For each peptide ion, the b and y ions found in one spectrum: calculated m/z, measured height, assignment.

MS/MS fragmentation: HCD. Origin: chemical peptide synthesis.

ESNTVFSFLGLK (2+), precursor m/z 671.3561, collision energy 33
147.113	10	y1
217.082	5	b2
260.197	4	y2
317.218	20	y3
331.125	4	b3
430.302	12	y4
432.173	7	b4
531.241	2	b5
577.371	9	y5
664.403	27	y6
811.471	100	y7
910.540	29	y8
1011.587	11	y9
1125.630	6	y10

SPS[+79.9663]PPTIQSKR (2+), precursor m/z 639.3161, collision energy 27
175.119	3	y1
185.092	2	b2
352.090	7	b3
390.246	2	y3
415.248	2	y7(2+)
463.775	100	y8(2+)
518.305	3	y4
631.389	1	y5
732.436	2	y6
829.489	10	y7
926.542	31	y8

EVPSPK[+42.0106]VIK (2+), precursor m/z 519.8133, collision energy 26
147.113	2	y1
229.118	6	b2
313.715	2	y5(2+)
405.758	100	y7(2+)
626.424	14	y5
713.456	5	y6
810.508	35	y7

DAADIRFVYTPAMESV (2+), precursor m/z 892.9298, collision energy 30
118.086	22	y1
187.071	10	b2
205.118	37	y2
258.108	6	b3
334.161	8	y3
373.135	10	b4
444.732	5	b8(2+)
465.201	8	y4
526.264	4	b9(2+)
576.788	14	b10(2+)
625.314	11	b11(2+)
633.291	67	y6
660.833	10	b12(2+)
726.353	5	b13(2+)
734.339	17	y7
789.389	11	b7
888.457	41	b8
1051.521	50	b9
1152.568	100	b10
1299.640	5	y11
1320.658	34	b12
1451.699	22	b13
1580.741	6	b14

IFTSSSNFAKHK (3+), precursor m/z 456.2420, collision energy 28
147.113	8	y1
261.160	16	b2
284.172	10	y2
362.207	2	b3
412.267	3	y3
416.227	3	y7(2+)
459.743	11	y8(2+)
483.304	4	y4
503.259	20	y9(2+)
536.271	7	b5
553.783	100	y10(2+)
610.807	1	b11(2+)
627.317	51	y11(2+)
630.372	3	y5
744.415	3	y6
831.447	4	y7
918.479	8	y8
1005.511	5	y9

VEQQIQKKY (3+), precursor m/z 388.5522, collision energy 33
182.081	45	y1
229.118	27	b2
283.668	1	y4(2+)
310.176	100	y2
340.211	5	y5(2+)
357.177	9	b3
404.240	5	y6(2+)
438.271	64	y3
468.269	6	y7(2+)
485.235	4	b4
532.790	21	y8(2+)
566.330	31	y4
679.414	26	y5
807.472	15	y6

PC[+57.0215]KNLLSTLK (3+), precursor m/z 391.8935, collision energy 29
147.113	52	y1
258.091	18	b2
260.197	33	y2
307.160	14	b5(2+)
361.245	15	y3
363.702	3	b6(2+)
386.186	4	b3
448.277	100	y4
500.229	19	b4
538.810	13	y9(2+)
561.361	34	y5
613.313	23	b5
674.445	8	y6
788.488	4	y7

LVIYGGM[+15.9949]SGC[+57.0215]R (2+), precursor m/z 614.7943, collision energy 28
175.119	2	y1
213.160	100	b2
326.244	27	b3
370.644	2	y7(2+)
392.171	4	y3
452.176	25	y8(2+)
479.203	7	y4
489.307	2	b4
508.718	32	y9(2+)
558.252	1	y10(2+)
626.238	4	y5
683.260	16	y6
740.281	97	y7
903.345	97	y8
1016.429	56	y9
1115.497	3	y10